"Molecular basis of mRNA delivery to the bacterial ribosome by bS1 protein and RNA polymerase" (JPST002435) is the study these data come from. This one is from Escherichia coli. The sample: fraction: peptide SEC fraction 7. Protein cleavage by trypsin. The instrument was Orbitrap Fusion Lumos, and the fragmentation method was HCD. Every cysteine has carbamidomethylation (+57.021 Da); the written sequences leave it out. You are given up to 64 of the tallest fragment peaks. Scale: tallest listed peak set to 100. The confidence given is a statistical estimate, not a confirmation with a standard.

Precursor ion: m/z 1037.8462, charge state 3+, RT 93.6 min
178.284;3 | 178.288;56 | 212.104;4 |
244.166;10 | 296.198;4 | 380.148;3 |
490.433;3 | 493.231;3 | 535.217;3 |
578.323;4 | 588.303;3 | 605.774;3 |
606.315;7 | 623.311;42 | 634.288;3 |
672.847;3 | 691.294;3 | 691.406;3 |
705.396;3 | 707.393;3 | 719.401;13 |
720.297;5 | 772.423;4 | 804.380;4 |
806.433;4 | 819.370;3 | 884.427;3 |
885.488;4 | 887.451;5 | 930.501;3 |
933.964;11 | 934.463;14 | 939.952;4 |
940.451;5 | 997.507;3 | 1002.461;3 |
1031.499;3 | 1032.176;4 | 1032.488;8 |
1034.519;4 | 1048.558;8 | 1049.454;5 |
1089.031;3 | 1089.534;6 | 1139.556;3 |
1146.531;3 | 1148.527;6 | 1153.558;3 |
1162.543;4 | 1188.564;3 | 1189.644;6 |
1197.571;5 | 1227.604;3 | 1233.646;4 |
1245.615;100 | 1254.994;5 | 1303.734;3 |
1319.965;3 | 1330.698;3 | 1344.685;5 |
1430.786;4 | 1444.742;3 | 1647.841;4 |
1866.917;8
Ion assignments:
m/z 1245.615: y11
m/z 623.311: y11(2+)
m/z 719.401: b6
m/z 244.166: y2
m/z 1866.917: b17
m/z 1032.488: y19(2+)
m/z 1048.558: b9
m/z 606.315: b5
m/z 1089.534: y20(2+) iso1
m/z 940.451: y17(2+) iso1
m/z 887.451: y8
m/z 1344.685: y12
m/z 212.104: int. PN
m/z 939.952: y17(2+)
m/z 1233.646: b11
m/z 1034.519: y9
m/z 1032.176: precursor-NH3(3+)
m/z 806.433: b7
m/z 772.423: y7
m/z 578.323: a5
m/z 1089.031: y20(2+)
m/z 493.231: b4
m/z 1444.742: b14-H2O
m/z 672.847: y12(2+)
m/z 1227.604: y11-H2O
m/z 1188.564: y22-NH3(2+)
m/z 588.303: b5-H2O
m/z 380.148: b3
m/z 691.406: a6
m/z 1153.558: y21(2+)
Peptide: YSELLLSELGQGTADW(kyn)VPNFDGTLQEPK
Confidence in the match: very likely
Alternative assignments: n/a
PTMs: oxidation to kynurenine on W16
Molecular formula: C139H211N33O48
Calculated monoisotopic mass: 3110.5084 Da
Precursor mass error: +2.7 ppm
Intensity explained: 60%
Bonds covered: 14 of 27
Observed mass: 3110.517 Da